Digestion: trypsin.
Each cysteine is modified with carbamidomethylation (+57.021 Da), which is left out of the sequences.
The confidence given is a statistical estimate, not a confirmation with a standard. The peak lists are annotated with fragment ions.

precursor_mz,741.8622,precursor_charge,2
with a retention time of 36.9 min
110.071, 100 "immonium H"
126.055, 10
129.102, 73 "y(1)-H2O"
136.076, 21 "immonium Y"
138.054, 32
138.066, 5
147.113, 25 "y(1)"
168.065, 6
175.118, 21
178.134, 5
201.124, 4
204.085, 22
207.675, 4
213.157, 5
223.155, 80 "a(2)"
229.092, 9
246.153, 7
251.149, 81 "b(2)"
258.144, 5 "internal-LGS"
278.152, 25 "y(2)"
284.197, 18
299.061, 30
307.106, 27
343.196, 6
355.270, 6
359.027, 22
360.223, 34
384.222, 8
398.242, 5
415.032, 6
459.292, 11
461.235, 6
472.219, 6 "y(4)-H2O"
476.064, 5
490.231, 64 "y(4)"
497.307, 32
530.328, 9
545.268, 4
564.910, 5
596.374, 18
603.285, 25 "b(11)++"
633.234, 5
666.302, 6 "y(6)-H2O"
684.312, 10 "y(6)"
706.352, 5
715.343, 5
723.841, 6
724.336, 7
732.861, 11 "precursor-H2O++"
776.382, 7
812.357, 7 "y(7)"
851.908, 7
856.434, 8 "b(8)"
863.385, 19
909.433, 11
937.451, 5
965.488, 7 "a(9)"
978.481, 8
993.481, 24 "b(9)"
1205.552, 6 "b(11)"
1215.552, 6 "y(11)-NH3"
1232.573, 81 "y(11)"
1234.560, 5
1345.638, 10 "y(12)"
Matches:
1) HLGSYLQGHPDMK	0.99
Mods: none; Calculated mass: 1481.7085 Da; Precursor error: +0.9 ppm; Cleavages seen: 8 of 12; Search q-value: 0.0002; Observed mass: 1481.710 Da; Order not fixed by the main ion series: G3-L6, P10-D11